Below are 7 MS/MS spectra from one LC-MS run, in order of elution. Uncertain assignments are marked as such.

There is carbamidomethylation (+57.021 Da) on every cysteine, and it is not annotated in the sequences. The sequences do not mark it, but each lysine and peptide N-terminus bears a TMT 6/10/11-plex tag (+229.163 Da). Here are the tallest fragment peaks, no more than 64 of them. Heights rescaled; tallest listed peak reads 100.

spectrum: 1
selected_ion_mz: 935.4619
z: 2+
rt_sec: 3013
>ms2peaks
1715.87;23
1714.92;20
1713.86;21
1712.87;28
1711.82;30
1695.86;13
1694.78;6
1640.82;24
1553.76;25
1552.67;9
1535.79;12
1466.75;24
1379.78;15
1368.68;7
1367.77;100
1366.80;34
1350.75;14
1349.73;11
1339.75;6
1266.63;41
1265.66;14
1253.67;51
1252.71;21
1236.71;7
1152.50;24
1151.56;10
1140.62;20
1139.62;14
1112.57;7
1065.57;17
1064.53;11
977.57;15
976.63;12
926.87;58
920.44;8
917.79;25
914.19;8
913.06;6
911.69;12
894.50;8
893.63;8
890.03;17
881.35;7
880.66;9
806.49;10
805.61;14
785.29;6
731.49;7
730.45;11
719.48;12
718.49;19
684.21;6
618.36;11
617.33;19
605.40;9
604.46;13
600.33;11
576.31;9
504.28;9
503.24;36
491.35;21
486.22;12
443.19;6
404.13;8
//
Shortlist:
1. SSSLNSGNYLNPACR selected as M+1 (confidence 70%)
2. SSSLNSGNYLN[+0.9840]PACR (confidence 10%)
3. SSSLN[+0.9840]SGNYLNPACR (confidence 10%)
4. SSSLNSGN[+0.9840]YLNPACR (confidence 10%)
Either deamidation, or the instrument picked a heavier isotope.
Precursor neutral mass: 1868.909 Da (M+1 peak)
Interpreted peaks for the leading candidate:
m/z 926.87: parent-NH3²⁺
m/z 503.24: y4
m/z 1366.80: b11
m/z 491.35: b3
m/z 1252.71: b10
m/z 617.33: y5
m/z 718.49: b5
m/z 805.61: b6
m/z 1265.66: y11
m/z 1139.62: b9
m/z 604.46: b4
m/z 1535.79: y14-NH3
m/z 486.22: y4-NH3
m/z 976.63: b8
m/z 600.33: y5-NH3
m/z 730.45: y6
m/z 1064.53: y9
m/z 1349.73: b11-NH3
m/z 1151.56: y10
m/z 504.28: y4+i
m/z 576.31: y10²⁺ or a4
m/z 1552.67: y14
m/z 893.63: y7
m/z 731.49: y6+i
m/z 1694.78: b14

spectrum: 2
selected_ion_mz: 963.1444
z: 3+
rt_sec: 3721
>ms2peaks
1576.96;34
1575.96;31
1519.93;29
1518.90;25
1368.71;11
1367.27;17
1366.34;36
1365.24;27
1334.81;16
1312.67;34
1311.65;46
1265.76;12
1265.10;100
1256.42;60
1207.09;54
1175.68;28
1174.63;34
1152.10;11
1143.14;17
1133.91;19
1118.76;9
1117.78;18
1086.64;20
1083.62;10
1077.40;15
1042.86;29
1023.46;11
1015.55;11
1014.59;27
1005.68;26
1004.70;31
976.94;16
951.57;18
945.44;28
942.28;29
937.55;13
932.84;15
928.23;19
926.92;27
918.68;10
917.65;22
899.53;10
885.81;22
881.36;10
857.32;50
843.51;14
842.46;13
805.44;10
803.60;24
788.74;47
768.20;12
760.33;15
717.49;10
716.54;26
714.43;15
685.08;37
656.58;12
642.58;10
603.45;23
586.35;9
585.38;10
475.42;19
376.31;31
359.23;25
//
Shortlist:
1. EPEEQTACHGPSGCLSN[+0.9840]SLQVK (confidence 85%)
PTMs: deamidation on N17 | Monoisotopic mass: 2886.3894 Da | Bonds covered: 17 of 21 | Precursor neutral mass: 2886.411 Da
Interpreted peaks:
m/z 1265.10: y21²⁺
m/z 1256.42: b21²⁺ or y21-H2O²⁺
m/z 1207.09: b20²⁺
m/z 857.32: y14²⁺
m/z 788.74: y13²⁺
m/z 1311.65: b9
m/z 685.08: b10²⁺
m/z 1174.63: b8
m/z 1576.96: y13
m/z 1312.67: b9+i
m/z 376.31: y1
m/z 1519.93: y12
m/z 942.28: b15²⁺
m/z 1175.68: b8+i
m/z 1014.59: b7
m/z 1005.68: y7
m/z 716.54: y4
m/z 359.23: b1
m/z 803.60: y5
m/z 603.45: y3
m/z 885.81: b14²⁺
m/z 1086.64: b18²⁺
m/z 475.42: y2
m/z 1143.14: b19²⁺ or y19-H2O²⁺
m/z 714.43: b4
m/z 937.55: y15²⁺
m/z 842.46: b5
m/z 656.58: b9²⁺
m/z 1015.55: b7+i
m/z 1152.10: y19²⁺
m/z 1023.46: y17²⁺
m/z 1368.71: b10
m/z 585.38: b3
m/z 918.68: y6
m/z 805.44: b13²⁺
m/z 717.49: y4+i
m/z 1118.76: y8

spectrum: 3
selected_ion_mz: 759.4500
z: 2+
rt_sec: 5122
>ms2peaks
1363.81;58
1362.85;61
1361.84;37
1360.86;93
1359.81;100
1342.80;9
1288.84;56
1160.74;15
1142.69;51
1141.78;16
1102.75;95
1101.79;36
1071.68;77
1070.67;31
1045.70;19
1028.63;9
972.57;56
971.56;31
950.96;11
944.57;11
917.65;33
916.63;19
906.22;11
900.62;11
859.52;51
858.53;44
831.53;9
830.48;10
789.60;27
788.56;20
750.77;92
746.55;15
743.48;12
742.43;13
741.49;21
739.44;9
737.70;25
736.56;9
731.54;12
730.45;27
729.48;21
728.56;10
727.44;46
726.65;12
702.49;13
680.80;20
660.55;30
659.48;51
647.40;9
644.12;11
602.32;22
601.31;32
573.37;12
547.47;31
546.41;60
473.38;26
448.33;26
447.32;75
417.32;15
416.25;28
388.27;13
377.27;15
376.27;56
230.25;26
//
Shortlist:
1. WGQQEIVAK selected as M+1 (confidence 99%)
PTMs: only the fixed ones | Monoisotopic mass: 1515.8815 Da | Bonds covered: 8 of 8 | Precursor neutral mass: 1516.885 Da (M+1 peak)
Interpreted peaks:
m/z 750.77: parent-NH3²⁺
m/z 447.32: y2
m/z 546.41: y3
m/z 376.27: y1
m/z 659.48: y4
m/z 858.53: b5
m/z 1101.79: y8
m/z 601.31: b3
m/z 971.56: b6
m/z 1070.67: b7
m/z 416.25: b1
m/z 448.33: y2+i
m/z 473.38: b2
m/z 729.48: b4
m/z 788.56: y5
m/z 916.63: y6
m/z 1141.78: b8
m/z 377.27: y1+i
m/z 388.27: a1
m/z 573.37: a3
m/z 830.48: a5

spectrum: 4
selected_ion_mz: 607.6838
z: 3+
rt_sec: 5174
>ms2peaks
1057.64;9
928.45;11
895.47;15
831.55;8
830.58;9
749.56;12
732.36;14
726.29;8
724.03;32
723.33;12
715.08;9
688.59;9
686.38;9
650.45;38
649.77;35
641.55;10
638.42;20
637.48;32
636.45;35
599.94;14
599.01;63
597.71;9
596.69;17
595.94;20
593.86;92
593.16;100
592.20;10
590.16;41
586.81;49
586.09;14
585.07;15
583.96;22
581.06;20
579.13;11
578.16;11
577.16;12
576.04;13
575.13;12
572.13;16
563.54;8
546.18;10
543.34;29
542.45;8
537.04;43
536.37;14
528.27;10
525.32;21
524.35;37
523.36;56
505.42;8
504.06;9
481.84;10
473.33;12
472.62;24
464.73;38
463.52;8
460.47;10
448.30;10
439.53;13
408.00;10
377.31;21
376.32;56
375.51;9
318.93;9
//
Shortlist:
1. ISQQQEQLLM[+15.9949]K selected as M+1 (confidence 85%)
PTMs: oxidation on M10 | Monoisotopic mass: 1819.0279 Da | Bonds covered: 7 of 10 | Precursor neutral mass: 1820.030 Da (M+1 peak)
Interpreted peaks:
m/z 593.16: b8²⁺
m/z 523.36: y2
m/z 376.32: y1
m/z 649.77: b9²⁺
m/z 636.45: y3
m/z 472.62: b6²⁺
m/z 536.37: b7²⁺
m/z 439.53: y5²⁺
m/z 749.56: y4
m/z 408.00: b5²⁺
m/z 686.38: b4
m/z 375.51: y4²⁺
m/z 318.93: y3²⁺
m/z 504.06: y6²⁺

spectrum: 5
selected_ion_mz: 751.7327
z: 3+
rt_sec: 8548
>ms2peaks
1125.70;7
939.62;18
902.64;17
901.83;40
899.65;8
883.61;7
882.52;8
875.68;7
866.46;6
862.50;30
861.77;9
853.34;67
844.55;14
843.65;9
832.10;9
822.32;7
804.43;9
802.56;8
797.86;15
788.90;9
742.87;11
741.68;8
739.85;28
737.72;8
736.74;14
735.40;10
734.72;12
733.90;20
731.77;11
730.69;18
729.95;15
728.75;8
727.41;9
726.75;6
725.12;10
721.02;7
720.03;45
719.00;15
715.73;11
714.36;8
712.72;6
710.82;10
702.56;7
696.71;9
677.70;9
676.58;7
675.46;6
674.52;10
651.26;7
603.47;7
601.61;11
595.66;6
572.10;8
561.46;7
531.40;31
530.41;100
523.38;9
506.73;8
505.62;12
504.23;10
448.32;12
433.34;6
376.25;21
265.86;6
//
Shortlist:
1. FALLQVDSGSGSDSEPGK selected as M+1 (confidence 95%)
PTMs: only the fixed ones | Monoisotopic mass: 2251.1738 Da | Bonds covered: 10 of 17 | Precursor neutral mass: 2252.176 Da (M+1 peak)
Interpreted peaks:
m/z 530.41: y3
m/z 853.34: b15-H2O²⁺
m/z 901.83: b6 or b16-H2O²⁺
m/z 531.40: y3+i
m/z 376.25: y1
m/z 797.86: b14²⁺
m/z 844.55: y6-NH3
m/z 448.32: b2
m/z 674.52: b4
m/z 696.71: b12²⁺
m/z 572.10: b9-H2O²⁺
m/z 802.56: b5
m/z 676.58: y12²⁺
m/z 561.46: b3
m/z 433.34: y2
m/z 265.86: y3²⁺

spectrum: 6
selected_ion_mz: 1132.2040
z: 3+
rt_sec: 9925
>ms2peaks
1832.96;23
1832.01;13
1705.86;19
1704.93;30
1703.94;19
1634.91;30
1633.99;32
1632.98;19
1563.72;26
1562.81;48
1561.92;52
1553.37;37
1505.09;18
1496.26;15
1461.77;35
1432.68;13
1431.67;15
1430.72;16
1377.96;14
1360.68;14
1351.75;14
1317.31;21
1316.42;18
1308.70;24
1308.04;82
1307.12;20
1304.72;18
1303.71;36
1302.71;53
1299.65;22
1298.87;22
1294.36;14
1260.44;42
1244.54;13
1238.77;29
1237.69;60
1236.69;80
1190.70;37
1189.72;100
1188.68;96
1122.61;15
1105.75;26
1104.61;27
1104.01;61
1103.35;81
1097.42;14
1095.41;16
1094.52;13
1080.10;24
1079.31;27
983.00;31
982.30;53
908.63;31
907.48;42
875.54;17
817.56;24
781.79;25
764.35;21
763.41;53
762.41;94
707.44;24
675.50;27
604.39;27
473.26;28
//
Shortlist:
1. SMMQSLSQNPDLAAQMQNPDTLSAMSNPR selected as M+2 (confidence 40%)
2. SMMQSLSQN[+0.9840]PDLAAQMQNPDTLSAMSNPR selected as M+1 (confidence 35%)
3. SMMQSLSQNPDLAAQMQN[+0.9840]PDTLSAMSNPR selected as M+1 (confidence 15%)
Either deamidation, or the instrument picked a heavier isotope.
Precursor neutral mass: 3393.590 Da (M+2 peak)
Interpreted peaks for the leading candidate:
m/z 1188.68: y11
m/z 762.41: y7
m/z 1103.35: b18²⁺
m/z 1236.69: b9
m/z 1237.69: b9+i
m/z 763.41: y7+i
m/z 982.30: b16²⁺
m/z 1302.71: y12
m/z 907.48: b6 or b15-H2O²⁺
m/z 1303.71: y12+i
m/z 473.26: y4
m/z 1079.31: y20²⁺
m/z 604.39: y5
m/z 675.50: y6
m/z 1104.61: b8-H2O
m/z 707.44: b4
m/z 1307.12: b22-H2O²⁺
m/z 1632.98: b13
m/z 1703.94: b14
m/z 1316.42: b22²⁺
m/z 875.54: y8
m/z 1430.72: y13
m/z 1431.67: y13+i
m/z 1122.61: b8
m/z 1832.01: b15 or y17

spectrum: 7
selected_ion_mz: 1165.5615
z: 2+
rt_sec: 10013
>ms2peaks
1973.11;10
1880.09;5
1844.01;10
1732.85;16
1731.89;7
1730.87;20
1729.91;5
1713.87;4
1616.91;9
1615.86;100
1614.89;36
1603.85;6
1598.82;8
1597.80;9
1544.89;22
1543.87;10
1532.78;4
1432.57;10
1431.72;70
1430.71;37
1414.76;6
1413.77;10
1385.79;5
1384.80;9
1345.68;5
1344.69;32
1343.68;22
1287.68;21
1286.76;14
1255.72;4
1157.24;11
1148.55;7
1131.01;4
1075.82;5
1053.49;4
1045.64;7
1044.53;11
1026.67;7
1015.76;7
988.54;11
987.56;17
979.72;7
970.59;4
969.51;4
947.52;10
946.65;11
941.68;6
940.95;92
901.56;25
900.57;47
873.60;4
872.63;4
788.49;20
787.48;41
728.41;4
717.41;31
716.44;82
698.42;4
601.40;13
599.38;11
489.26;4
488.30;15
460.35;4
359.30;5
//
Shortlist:
1. EELN[+0.9840]AISGPNEFAEFYNR (confidence 99%)
PTMs: deamidation on N4 | Monoisotopic mass: 2329.1065 Da | Bonds covered: 12 of 17 | Precursor neutral mass: 2329.108 Da
Interpreted peaks:
m/z 716.44: b4
m/z 900.57: b6
m/z 787.48: b5
m/z 1430.71: y12
m/z 1614.89: y14
m/z 717.41: b4+i
m/z 901.56: b6+i
m/z 1343.68: y11
m/z 788.49: b5+i
m/z 987.56: b7
m/z 488.30: b2
m/z 1286.76: y10
m/z 601.40: b3
m/z 599.38: y4
m/z 1044.53: b8
m/z 946.65: y7
m/z 988.54: b7+i
m/z 1413.77: y12-NH3
m/z 1543.87: y13
m/z 1384.80: b11
m/z 1597.80: y14-NH3
m/z 1598.82: y14-NH3+i
m/z 1731.89: b14
m/z 1045.64: b8+i
m/z 1026.67: b8-H2O
m/z 1414.76: y12-NH3+i
m/z 1385.79: b11+i
m/z 359.30: b1
m/z 1729.91: y15
m/z 489.26: b2+i
m/z 969.51: b7-H2O
m/z 1713.87: b14-H2O
m/z 872.63: a6
m/z 698.42: b4-H2O
m/z 460.35: a2
m/z 1255.72: b10
m/z 728.41: y5

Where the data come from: This sample is of Homo sapiens origin. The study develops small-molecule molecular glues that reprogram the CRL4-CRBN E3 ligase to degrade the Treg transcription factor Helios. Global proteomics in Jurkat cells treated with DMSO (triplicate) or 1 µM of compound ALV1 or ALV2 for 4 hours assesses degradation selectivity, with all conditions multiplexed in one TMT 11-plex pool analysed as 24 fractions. Experimental condition: run type: fraction series; strain: Jurkat; material: cells; health: T-cell acute lymphoblastic leukemia cell line; time: 4 hours; tmt channels: vehicle (DMSO) x3, ALV1 1 µM, ALV2 1 µM; fraction: 17. Peptides were generated by digestion with trypsin. Instrument used: Orbitrap Fusion Lumos. Fragmentation used: CID. Fragment m/z values are accurate only to about 0.5.